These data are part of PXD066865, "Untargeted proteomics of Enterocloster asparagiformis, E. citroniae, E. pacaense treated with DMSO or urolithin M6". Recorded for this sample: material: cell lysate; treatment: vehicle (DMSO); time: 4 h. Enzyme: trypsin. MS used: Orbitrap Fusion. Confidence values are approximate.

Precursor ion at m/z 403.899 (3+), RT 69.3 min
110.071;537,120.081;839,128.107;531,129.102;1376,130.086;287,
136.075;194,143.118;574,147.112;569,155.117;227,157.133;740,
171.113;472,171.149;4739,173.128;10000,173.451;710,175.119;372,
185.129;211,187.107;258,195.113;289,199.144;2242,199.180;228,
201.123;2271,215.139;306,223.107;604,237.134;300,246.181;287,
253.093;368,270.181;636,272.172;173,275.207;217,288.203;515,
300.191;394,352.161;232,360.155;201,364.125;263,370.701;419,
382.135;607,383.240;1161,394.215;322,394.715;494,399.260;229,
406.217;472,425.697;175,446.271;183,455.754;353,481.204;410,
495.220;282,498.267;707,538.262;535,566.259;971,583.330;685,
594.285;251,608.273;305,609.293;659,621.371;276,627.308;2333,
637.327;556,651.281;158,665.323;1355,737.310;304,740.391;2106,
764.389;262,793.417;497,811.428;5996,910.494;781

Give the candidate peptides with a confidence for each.
- TVVVAIEDHVK [high]

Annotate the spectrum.
173.128 a(2)
811.428 y(7)
171.149 int VV-CO
627.308 y(5)
201.123 b(2)
199.144 int VV
740.391 y(6)
129.102 y(1)-H2O
383.240 y(3)
910.494 y(8)
157.133 int AI-CO
498.267 y(4)
609.293 y(5)-H2O
270.181 int VVA
382.135 int EDH
143.118 int VA-CO
147.112 y(1)
110.071 imm(H)
793.417 y(7)-H2O
171.113 int VA
406.217 y(7)^2
370.701 y(6)^2
481.204 int EDHV
300.191 b(3)
253.093 int DH
455.754 y(8)^2
237.134 int HV
246.181 y(2)
130.086 y(1)-NH3
495.220 int IEDH
364.125 int EDH-H2O
352.161 int DHV
399.260 b(4)
185.129 int AI

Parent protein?
Small ribosomal subunit protein uS17 (rpsQ, C0CVH7, [Clostridium] asparagiforme), residues 27 to 37.

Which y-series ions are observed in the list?
y1, y2, y3, y4, y5, y6, y7 and y8.